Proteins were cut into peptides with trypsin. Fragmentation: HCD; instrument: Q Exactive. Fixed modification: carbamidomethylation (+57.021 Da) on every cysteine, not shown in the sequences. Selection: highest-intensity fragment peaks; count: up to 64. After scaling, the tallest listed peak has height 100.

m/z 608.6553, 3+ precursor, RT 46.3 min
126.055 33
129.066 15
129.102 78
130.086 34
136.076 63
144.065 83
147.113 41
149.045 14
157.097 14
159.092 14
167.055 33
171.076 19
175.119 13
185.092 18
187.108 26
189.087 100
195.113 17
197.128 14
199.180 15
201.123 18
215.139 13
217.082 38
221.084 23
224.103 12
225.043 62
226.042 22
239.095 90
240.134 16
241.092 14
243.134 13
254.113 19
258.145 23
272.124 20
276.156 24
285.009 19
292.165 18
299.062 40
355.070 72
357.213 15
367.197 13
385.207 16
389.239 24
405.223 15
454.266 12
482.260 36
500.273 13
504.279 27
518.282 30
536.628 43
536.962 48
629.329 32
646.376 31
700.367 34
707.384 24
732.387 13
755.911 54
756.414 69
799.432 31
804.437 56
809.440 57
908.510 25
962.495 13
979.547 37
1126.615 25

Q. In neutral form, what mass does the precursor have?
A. 1822.944 Da, obtained as 3 × (m/z − 1.00728).

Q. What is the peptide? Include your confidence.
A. DTPPSSLFAVYKELEK
Match probability: 0.99

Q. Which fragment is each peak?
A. y1 147.113 | y2 276.156 | y3 389.239 | y4 518.282 | y5 646.376 | y6 809.440 | y6++ 405.223 | y7 908.510 | y8 979.547 | y9 1126.615 | y12++ 707.384 | y13++ 755.911 | y13+++ 504.279 | y14++ 804.437 | y14+++ 536.628 | b2 217.082 | y1-H2O 129.102 | y1-NH3 130.086 | y2-H2O 258.145 | y4-H2O 500.273 | a2 189.087 | internal PSS-H2O 254.113 | internal PSS 272.124 | internal PSSL 385.207 | internal PPSSL 482.260 | internal PPSSLF 629.329 | immonium Y 136.076 | y14+++ 13C 536.962 | y13++ 13C 756.414